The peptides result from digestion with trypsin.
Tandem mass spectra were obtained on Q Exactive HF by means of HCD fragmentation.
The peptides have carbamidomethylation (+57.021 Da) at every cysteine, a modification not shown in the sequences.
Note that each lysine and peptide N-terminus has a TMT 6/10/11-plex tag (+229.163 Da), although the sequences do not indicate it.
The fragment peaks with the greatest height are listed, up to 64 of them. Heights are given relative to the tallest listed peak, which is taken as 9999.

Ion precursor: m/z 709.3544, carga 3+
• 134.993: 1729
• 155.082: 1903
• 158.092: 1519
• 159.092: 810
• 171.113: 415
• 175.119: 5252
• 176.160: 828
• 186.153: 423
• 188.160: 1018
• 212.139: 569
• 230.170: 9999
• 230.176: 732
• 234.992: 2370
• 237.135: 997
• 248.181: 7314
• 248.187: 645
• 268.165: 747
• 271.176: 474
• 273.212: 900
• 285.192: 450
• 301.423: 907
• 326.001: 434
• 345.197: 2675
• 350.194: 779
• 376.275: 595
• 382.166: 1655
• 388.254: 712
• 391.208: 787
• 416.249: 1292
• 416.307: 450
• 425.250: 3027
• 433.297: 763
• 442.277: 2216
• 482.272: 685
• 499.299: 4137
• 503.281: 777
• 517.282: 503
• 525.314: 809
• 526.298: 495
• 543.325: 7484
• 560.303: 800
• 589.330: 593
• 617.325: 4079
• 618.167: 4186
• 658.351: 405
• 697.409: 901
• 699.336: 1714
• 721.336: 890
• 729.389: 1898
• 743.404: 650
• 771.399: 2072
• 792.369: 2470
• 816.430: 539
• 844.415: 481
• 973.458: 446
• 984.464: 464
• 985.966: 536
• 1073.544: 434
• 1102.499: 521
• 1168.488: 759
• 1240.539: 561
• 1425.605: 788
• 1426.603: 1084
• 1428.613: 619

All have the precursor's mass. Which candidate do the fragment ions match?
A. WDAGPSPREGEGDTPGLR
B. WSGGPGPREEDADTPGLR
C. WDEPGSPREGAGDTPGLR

Answer: B
Matched b and y ions: 7 for A, 15 for B and 6 for C.

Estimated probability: 99%
Peak labels: cleaved tag at 230.170, y5 at 543.325, y1 at 175.119, b4 at 617.325, y4-NH3 at 425.250, b13^2 at 792.369, y4 at 442.277, b6 at 771.399, int GP at 155.082, y7 at 729.389, b11^2 at 699.336, y1-NH3 at 158.092, b1 at 416.249, immonium W at 159.092, y5-H2O at 525.314, b3 at 560.303, b2 at 503.281, int PGL at 268.165, a1 at 388.254, a6 at 743.404, a4 at 589.330, y10 at 1102.499, y5-NH3 at 526.298, y8 at 844.415, y2-NH3 at 271.176, y9 at 973.458, int GL at 171.113, y6 at 658.351